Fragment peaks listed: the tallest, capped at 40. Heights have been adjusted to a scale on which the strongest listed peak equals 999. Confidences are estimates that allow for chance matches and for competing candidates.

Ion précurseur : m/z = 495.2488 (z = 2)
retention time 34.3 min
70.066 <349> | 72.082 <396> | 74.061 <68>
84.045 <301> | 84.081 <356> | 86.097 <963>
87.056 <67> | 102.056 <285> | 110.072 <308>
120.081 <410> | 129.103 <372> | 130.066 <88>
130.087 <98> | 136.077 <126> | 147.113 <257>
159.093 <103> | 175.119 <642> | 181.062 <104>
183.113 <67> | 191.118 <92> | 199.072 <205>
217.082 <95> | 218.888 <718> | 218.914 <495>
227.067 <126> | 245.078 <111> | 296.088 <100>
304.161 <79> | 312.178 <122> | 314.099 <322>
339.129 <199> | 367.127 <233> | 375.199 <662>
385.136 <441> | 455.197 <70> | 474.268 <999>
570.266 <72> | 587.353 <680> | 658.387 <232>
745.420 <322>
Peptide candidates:
  EDSALVAER, probability 99%
Modified residues: none; Chemical formula: C40H68N12O17; Calculated monoisotopic mass: 988.4825 Da; Mass error: +0.5 ppm; Bond coverage: 7 of 8; Measured neutral mass: 988.483 Da
Fragment annotation:
175.119	y1
304.161	y2
375.199	y3
474.268	y4
587.353	y5
658.387	y6
745.420	y7
245.078	b2
227.067	b2-H2O
314.099	b3-H2O
385.136	b4-H2O
102.056	a1
217.082	a2
72.082	immonium V
84.045	immonium E-H2O
86.097	immonium L/I

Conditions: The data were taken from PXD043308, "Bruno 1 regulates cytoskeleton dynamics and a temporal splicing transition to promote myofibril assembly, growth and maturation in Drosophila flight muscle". organism=Drosophila melanogaster. Experimental condition: material: flight muscle. Proteins were proteolysed with trypsin. MS/MS on Q Exactive HF, fragmentation by HCD.